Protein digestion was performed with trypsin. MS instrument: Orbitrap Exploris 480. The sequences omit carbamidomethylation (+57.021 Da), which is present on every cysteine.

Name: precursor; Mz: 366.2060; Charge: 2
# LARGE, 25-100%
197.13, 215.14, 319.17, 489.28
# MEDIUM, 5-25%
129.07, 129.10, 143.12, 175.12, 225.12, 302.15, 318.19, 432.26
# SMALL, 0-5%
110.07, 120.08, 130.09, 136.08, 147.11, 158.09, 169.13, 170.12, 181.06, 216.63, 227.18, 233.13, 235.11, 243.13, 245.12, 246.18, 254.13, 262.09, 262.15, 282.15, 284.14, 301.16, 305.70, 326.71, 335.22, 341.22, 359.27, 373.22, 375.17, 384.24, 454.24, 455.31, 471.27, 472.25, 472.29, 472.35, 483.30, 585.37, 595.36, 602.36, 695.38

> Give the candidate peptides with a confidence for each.
EIGLGSR
ID confidence: 0.99

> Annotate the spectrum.
175.12 y1
262.15 y2
319.17 y3
432.26 y4
216.63 y4^2+
489.28 y5
602.36 y6
243.13 b2
158.09 y1-17
245.12 y2-17
301.16 y3-18
302.15 y3-17
471.27 y5-18
472.25 y5-17
225.12 b2-18
282.15 b3-18
215.14 a2
341.22 internal IGLG

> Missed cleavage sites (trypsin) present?
Missed sites: 0.